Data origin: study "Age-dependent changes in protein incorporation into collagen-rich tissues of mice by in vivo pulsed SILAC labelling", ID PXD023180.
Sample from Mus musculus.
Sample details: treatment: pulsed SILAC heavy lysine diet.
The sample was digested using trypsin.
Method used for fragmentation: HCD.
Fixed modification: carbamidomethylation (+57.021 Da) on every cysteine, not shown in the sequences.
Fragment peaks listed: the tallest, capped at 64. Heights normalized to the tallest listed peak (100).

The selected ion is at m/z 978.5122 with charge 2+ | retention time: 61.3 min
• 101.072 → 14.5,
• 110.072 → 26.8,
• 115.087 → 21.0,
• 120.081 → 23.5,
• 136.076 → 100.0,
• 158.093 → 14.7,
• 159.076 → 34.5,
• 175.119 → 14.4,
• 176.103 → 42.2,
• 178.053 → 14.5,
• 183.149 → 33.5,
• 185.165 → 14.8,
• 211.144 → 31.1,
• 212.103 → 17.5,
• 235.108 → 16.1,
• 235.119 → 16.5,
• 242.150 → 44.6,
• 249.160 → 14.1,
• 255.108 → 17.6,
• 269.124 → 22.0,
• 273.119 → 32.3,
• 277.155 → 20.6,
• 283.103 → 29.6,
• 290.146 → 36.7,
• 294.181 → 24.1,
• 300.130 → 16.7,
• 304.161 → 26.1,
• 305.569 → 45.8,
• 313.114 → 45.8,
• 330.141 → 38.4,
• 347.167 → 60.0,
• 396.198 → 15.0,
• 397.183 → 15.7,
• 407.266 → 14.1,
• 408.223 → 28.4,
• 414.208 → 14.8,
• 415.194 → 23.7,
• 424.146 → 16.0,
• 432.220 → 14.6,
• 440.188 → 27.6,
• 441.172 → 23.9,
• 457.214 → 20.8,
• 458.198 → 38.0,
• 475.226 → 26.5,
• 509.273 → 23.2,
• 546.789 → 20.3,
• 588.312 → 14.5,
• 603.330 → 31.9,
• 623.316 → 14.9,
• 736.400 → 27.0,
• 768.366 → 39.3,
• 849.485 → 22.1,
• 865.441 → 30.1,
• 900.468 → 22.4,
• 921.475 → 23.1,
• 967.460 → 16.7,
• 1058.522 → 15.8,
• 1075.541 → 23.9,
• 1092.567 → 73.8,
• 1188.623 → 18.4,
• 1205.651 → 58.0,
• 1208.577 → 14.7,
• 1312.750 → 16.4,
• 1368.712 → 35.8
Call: IPPVNTNLENLYLQGNR[Deamidated]
ID confidence: fairly high
PTMs: citrullination on R17 | Formula: C86H138N24O28 | Theoretical neutral mass: 1955.0112 Da | Bonds covered: 11 of 16 | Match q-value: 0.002 | From protein: Fibromodulin (Fmod, P50608) | Neutral mass: 1955.010 Da | Stretches of unproven order: I1-P2, P3-V4, N5-N7, E9-N10
Matched peaks: 136.076 is immonium Y | 1092.567 is b10+ | 347.167 is y3+ | 1205.651 is b11+ | 242.150 is internal LQ | 176.103 is y1+ | 330.141 is y3-NH3+ | 458.198 is y4-NH3+ | 290.146 is y2+ | 1368.712 is b12+ | 159.076 is y1-NH3+ | 183.149 is a2+ | 273.119 is y2-NH3+ | 211.144 is b2+ | 408.223 is internal PPVN | 736.400 is b7+ | 475.226 is y4+ | 294.181 is internal PPV | 1075.541 is b10-NH3+ | 509.273 is internal PPVNT | 849.485 is b8+ | 457.214 is y4-H2O+ | 277.155 is internal LY | 1188.623 is b11-NH3+ | 300.130 is internal QGN | 623.316 is internal PPVNTN | 158.093 is y1-H2O+ | 588.312 is y5+ | 101.072 is immonium Q | 407.266 is b4+ | 249.160 is internal LY-CO